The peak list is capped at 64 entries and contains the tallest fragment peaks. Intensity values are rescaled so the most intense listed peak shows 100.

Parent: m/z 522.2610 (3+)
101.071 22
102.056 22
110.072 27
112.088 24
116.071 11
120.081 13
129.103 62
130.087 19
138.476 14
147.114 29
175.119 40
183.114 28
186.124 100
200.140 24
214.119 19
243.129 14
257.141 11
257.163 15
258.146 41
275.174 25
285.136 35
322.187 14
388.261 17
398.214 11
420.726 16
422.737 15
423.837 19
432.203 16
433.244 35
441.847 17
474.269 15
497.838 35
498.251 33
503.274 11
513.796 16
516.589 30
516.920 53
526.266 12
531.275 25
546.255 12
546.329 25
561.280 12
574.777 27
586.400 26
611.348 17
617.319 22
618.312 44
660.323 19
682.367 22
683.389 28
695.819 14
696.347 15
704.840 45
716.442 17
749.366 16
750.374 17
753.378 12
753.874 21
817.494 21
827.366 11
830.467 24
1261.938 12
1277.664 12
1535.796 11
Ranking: {"RMGSVERMGSGIER": "99%"}
Mods: none; Calculated monoisotopic mass: 1563.7610 Da; Precursor error: +0.1 ppm; Explained intensity: 30%; Cleavages seen: 9 of 13; Residues the ladder does not order: M2-S4, G9-S10, I12-E13
Fragment matches: imm. E = 102.056 | imm. R-NH3 = 112.088 | y1 = 175.119 | int(SGI) = 258.146 | b4 = 432.203 | y4 = 474.269 | p-NH3+++ = 516.589 | p-NH3+++ isotope = 516.920 | b5 = 531.275 | b10++ = 546.255 | b11++ = 574.777 | y6 = 618.312 | b6 = 660.323 | b13++ = 695.819 | y13++ = 704.840 | y7 = 749.366
Probably co-isolated: NVFHIASQK, 2+, precursor 522.28. Ions: y1 = 147.114 | b2 = 214.119 | y2 = 275.174 | y4 = 433.244 | b4 = 498.251 | y5 = 546.329 | b6 = 682.367 | y6 = 683.389

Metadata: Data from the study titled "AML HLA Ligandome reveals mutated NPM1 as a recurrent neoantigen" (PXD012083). The biological material was derived from Homo sapiens. Cell lysis, HLA class I capture with W6/32 or HLA-DR capture with L243 on Protein A Sepharose, acetic acid elution, MWCO filtration, C18 StageTip desalting; nanoLC-MS/MS on in-house C18 columns, Orbitrap Elite (patients) or Fusion Lumos (cell lines). Sample details: material: peripheral blood mononuclear cells; clinical group: acute myeloid leukemia; extract: HLA-bound peptides (immunoprecipitation). Measurement was carried out with no protease digestion. Fragmentation technique: HCD.